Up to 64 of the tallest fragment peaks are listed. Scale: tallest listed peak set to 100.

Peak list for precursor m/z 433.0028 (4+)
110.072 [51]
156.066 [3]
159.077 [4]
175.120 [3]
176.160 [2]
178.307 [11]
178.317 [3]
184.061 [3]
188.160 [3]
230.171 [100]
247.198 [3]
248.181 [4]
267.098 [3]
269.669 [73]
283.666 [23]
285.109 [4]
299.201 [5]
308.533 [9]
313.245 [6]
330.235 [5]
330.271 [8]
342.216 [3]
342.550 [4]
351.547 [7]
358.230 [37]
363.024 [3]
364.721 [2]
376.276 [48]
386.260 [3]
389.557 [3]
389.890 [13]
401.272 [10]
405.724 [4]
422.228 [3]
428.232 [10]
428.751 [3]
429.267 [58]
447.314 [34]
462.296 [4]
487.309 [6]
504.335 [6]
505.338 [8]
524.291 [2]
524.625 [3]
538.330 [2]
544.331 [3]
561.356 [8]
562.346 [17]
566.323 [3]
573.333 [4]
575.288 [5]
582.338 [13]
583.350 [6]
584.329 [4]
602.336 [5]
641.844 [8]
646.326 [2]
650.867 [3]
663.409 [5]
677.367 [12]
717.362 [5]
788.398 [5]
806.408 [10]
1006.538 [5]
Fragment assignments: 110.072 imm(H); 230.171 whole tag; 283.666 b(3)^2+; 308.533 b(4)^3+; 330.235 a(1); 351.547 b(5)^3+; 358.230 b(1); 376.276 y(1); 389.890 b(6)^3+; 401.272 a(2); 428.232 b(7)^3+; 429.267 b(2); 447.314 y(2); 462.296 b(4)^2+; 487.309 int(K[+229.1629]E); 538.330 a(3); 544.331 y(3)-H2O; 562.346 y(3); 566.323 b(3); 573.333 y(6)-H2O^2+; 582.338 y(6)^2+; 584.329 b(6)^2+; 602.336 int(K[+229.1629]ED); 641.844 b(7)^2+; 650.867 y(7)^2+; 677.367 y(4); 717.362 int(K[+229.1629]EDD); 788.398 y(5)-H2O; 806.408 y(5)
ID: [+229.1629]-QAHK[+229.1629]EDDAK[+229.1629]
Confidence: 99%
Lower-ranked matches: none
Formula: C66[13C]12H128N17[15N]3O23; Theoretical neutral mass: 1727.9775 Da; Explained intensity: 70%; Bond coverage: 8 of 8; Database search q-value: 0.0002; Neutral mass: 1727.982 Da

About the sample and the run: The specimen is from Arabidopsis thaliana. Experimental condition: strain: Col-4; material: seedlings; genotype: wild type; medium: half-strength Murashige and Skoog, 1% sucrose, agar; fraction: 5. Protease for the digest: trypsin. Spectra were recorded on Orbitrap Fusion Lumos using HCD fragmentation.